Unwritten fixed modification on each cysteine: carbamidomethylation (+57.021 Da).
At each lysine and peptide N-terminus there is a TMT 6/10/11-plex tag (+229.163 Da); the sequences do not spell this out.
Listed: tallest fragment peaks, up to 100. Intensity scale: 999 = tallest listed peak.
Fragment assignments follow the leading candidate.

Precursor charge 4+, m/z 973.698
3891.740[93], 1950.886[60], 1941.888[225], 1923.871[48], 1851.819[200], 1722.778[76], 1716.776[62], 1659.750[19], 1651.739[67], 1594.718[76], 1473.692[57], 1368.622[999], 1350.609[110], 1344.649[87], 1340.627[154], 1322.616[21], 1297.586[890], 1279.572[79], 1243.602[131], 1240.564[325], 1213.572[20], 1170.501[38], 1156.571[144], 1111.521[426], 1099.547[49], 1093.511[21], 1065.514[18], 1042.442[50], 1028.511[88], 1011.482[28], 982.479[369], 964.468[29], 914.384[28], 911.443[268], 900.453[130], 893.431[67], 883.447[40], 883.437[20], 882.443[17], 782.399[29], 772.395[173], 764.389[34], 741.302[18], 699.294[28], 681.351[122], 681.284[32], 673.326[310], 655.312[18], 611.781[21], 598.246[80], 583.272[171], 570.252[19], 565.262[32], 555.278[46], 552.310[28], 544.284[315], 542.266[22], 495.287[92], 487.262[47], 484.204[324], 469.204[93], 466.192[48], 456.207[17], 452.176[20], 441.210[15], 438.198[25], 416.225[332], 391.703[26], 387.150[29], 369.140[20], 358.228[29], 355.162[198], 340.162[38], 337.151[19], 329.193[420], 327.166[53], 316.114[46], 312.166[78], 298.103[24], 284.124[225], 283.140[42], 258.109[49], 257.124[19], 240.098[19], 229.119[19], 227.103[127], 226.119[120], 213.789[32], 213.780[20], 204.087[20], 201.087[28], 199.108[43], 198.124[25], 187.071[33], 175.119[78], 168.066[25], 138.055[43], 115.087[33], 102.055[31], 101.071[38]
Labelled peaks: 175.119 is y1; 329.193 is y3; 416.225 is y4; 487.262 is y5; 544.284 is y6; 673.326 is y7; 772.395 is y8; 900.453 is y9; 1028.511 is y10; 1099.547 is y11; 1156.571 is y12; 1243.602 is y13; 1344.649 is y14; 1473.692 is y15; 1659.750 is y17; 1716.776 is y18; 1941.888 is y20; 358.228 is b2; 495.287 is b3; 552.310 is b4; 681.351 is b5; 782.399 is b6; 391.703 is b6++; 911.443 is b7; 982.479 is b8; 1111.521 is b9; 1240.564 is b10; 1297.586 is b11; 1368.622 is b12; 1594.718 is b14; 1651.739 is b15; 1722.778 is b16; 1851.819 is b17; 1950.886 is b18; 312.166 is y3-NH3; 655.312 is y7-H2O; 882.443 is y9-H2O; 1011.482 is y10-NH3; 1923.871 is y20-H2O; 764.389 is b6-H2O; 893.431 is b7-H2O; 964.468 is b8-H2O; 1093.511 is b9-H2O; 611.781 is b10-H2O++; 1279.572 is b11-H2O; 1350.609 is b12-H2O; 883.447 is a7; 1340.627 is a12; 187.071 is internal-GE; 198.124 is internal-PQ-CO; 199.108 is internal-PE-CO; 201.087 is internal-EA; 226.119 is internal-PQ; 227.103 is internal-PE; 229.119 is internal-EV; 240.098 is internal-EGA-H2O; 257.124 is internal-QQ; 258.109 is internal-EGA; 283.140 is internal-PQG; 284.124 is internal-PEG; 298.103 is internal-EEG-H2O; 316.114 is internal-EEG; 340.162 is internal-PQGG; 355.162 is internal-EGAP; 387.150 is internal-AEEG; 469.204 is internal-PQGGE; 484.204 is internal-PEGAE; 583.272 is internal-PEGAEV; 598.246 is internal-PQGGEE; 101.071 is Q immonium; 102.055 is E immonium
Likeliest peptide: GAHGETEAEEGAPEGAEVPQGGEETSGAQQVEGASPGR
Reliability: 0.99
Alternative assignments: n/a
Molecular formula: C155[13C]4H248N47[15N]O66; Monoisotopic mass: 3890.7630 Da; Explained intensity: 91%; Bonds covered: 32 of 37; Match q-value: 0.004; Source protein: Chloride intracellular channel protein 6 (CLIC6, Q96NY7); Position in protein: 78-115; Order not fixed by the main ion series: G1-A2, P13-E14, P19-Q20, G22-E23, P36-G37

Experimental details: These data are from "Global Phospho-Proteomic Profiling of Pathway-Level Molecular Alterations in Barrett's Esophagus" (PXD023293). Sample origin: Homo sapiens. The sample: material: esophageal biopsy; multiplexed: Barrett's esophagus, paired adjacent normal and non-Barrett's control biopsies. Enzyme: trypsin. The mass spectrometer was Q Exactive HF-X. Fragments with a clear isotope pattern were recalculated as singly charged ions.